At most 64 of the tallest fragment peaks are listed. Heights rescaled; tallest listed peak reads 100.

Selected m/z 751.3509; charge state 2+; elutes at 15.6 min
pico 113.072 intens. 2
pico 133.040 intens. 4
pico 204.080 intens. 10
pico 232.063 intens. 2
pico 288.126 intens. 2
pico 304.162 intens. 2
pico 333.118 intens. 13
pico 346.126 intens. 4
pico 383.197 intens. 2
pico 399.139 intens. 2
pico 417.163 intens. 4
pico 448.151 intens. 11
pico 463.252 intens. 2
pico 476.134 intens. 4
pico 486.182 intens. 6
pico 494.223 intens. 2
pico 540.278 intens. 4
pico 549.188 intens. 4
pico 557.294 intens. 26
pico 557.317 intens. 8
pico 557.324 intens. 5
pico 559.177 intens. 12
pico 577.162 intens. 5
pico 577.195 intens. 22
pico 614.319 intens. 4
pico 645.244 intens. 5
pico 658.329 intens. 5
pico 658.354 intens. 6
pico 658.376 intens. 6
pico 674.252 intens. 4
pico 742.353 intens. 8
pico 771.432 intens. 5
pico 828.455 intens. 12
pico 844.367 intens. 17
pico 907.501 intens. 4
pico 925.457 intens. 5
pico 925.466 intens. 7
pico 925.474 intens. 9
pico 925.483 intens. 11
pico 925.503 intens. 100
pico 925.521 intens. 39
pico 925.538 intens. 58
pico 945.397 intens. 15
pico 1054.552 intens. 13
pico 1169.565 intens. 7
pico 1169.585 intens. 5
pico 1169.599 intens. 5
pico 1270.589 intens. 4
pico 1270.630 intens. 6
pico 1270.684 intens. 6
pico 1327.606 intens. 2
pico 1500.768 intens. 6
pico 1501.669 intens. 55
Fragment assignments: {"304.162": "y2", "557.294": "y5", "658.354": "y6", "771.432": "y7", "828.455": "y8", "925.503": "y9", "463.252": "y9++", "1054.552": "y10", "1169.585": "y11", "1270.630": "y12", "333.118": "b3", "448.151": "b4", "577.195": "b5", "674.252": "b6", "844.367": "b8", "945.397": "b9", "1327.606": "b13", "540.278": "y5-NH3", "907.501": "y9-H2O", "559.177": "b5-H2O", "204.080": "a2", "742.353": "p-H2O++", "346.126": "int TDE", "417.163": "int ATDE"}
Candidates, best first:
- C(cam)ATDEPGLTPGVER - 99%
Modifications: carbamidomethylation on C1
Elemental formula: C61H100N18O24S
Intensity explained: 52%
Bond coverage: 10 of 13
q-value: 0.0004

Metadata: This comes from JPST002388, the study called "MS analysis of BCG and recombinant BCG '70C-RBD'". Recorded for this sample: organism: Mycobacterium bovis BCG; medium: Sauton medium; extract: SDS-PAGE gel band, in-gel trypsin digest. Enzyme used for proteolysis: trypsin. Data acquired on TripleTOF 5600.